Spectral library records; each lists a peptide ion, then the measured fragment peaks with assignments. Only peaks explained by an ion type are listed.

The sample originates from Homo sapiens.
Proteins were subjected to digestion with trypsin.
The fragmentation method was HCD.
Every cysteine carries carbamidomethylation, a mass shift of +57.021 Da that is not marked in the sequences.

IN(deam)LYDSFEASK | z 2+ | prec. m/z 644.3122
[120.08] 12 <immonium F>
[129.10] 23 <y1-H2O>
[130.09] 4 <y1-NH3>
[136.08] 26 <immonium Y>
[147.11] 11 <y1>
[201.12] 26 <a2>
[229.12] 41 <b2>
[234.15] 9 <y2>
[305.18] 19 <y3>
[314.21] 25 <a3>
[342.20] 9 <b3>
[434.23] 13 <y4>
[581.29] 10 <y5>
[668.33] 30 <y6>
[783.36] 55 <y7>
[946.42] 100 <y8>
[1174.53] 88 <y10>
Confidence: confident

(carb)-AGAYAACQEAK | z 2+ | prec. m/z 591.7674
[115.05] 22 <b1>
[129.07] 13 <int. GA>
[129.10] 27 <y1-H2O>
[130.09] 4 <y1-NH3>
[136.08] 49 <immonium Y>
[147.11] 14 <y1>
[172.07] 93 <b2>
[201.12] 13 <y2-NH3>
[207.11] 14 <int. AY-CO>
[215.11] 27 <a3>
[218.15] 11 <y2>
[235.11] 9 <int. AY>
[243.11] 100 <b3>
[289.10] 4 <int. CQ>
[292.13] 4 <int. GAY>
[329.18] 7 <y3-H2O>
[406.17] 24 <b4>
[475.25] 7 <y4>
[477.21] 8 <b5>
[635.28] 20 <y5>
[706.32] 46 <y6>
[777.36] 61 <y7>
[940.42] 42 <y8>
[1068.49] 11 <y10>
Confidence: confident

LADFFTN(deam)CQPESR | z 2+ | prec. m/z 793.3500
[101.07] 14 <immonium Q>
[120.08] 36 <immonium F>
[157.13] 18 <a2>
[175.12] 18 <y1>
[185.13] 31 <b2>
[235.11] 15 <int. DF-CO>
[262.15] 18 <y2>
[263.10] 10 <int. DF>
[300.15] 66 <b3>
[334.14] 11 <int. ADF>
[419.23] 21 <a4>
[447.22] 12 <b4>
[488.25] 62 <y4>
[570.24] 9 <y9++>
[616.30] 17 <y5>
[776.34] 41 <y6>
[891.36] 42 <y7>
[992.41] 100 <y8>
[1139.48] 65 <y9>
[1286.55] 16 <y10>
[1401.57] 21 <y11>
Confidence: confident